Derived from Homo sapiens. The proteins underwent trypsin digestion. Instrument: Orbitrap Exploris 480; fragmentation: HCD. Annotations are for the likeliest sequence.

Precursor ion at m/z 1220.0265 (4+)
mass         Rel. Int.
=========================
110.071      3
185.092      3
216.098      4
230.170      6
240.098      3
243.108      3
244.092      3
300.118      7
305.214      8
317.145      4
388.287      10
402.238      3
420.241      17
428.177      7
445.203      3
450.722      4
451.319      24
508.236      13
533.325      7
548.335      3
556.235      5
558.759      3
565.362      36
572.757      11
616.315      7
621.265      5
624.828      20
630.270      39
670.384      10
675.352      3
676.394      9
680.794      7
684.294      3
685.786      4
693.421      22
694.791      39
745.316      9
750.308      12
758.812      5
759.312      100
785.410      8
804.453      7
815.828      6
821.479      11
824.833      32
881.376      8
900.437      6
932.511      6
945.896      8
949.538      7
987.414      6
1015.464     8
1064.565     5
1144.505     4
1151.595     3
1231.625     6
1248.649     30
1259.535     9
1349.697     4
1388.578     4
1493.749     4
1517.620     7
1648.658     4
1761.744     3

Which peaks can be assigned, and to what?
mz,ion
451.319,y1+
565.362,y2+
693.421,y3+
821.479,y4+
949.538,y5+
1064.565,y6+
1151.595,y7+
1248.649,y8+
624.828,y8++
1349.697,y9+
675.352,y9++
1493.749,y11+
420.241,b1+
533.325,b2+
670.384,b3+
785.410,b4+
900.437,b5+
450.722,b5++
1015.464,b6+
508.236,b6++
1144.505,b7+
572.757,b7++
1259.535,b8+
630.270,b8++
1388.578,b9+
694.791,b9++
1517.620,b10+
759.312,b10++
1648.658,b11+
824.833,b11++
1761.744,b12+
881.376,b12++
945.896,b13++
548.335,y2-NH3+
676.394,y3-NH3+
804.453,y4-NH3+
932.511,y5-NH3+
1231.625,y8-NH3+
616.315,y8-NH3++
621.265,b8-H2O++
685.786,b9-H2O++
750.308,b10-H2O++
815.828,b11-H2O++
987.414,b14-H2O++
185.092,PS internal
216.098,NT internal
243.108,NQ internal
244.092,DQ internal
300.118,PSD internal
428.177,PSDQ internal
556.235,PSDQQ internal
684.294,PSDQQQ internal
110.071,imm H
305.214,whole tag

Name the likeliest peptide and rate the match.
[TMTpro]-DLHDDDEDEEMLETADGESMNTEESNQGSTPSDQQQNK[TMTpro]
How sure: 99%

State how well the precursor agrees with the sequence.
Calculated m/z: 1220.0277; error: -1.0 ppm.

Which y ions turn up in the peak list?
y1, y2, y3, y4, y5, y6, y7, y8, y9 and y11.

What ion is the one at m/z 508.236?
The peak at m/z 508.236 is b6++: the first 6 residues (DLHDDD), charge 2+.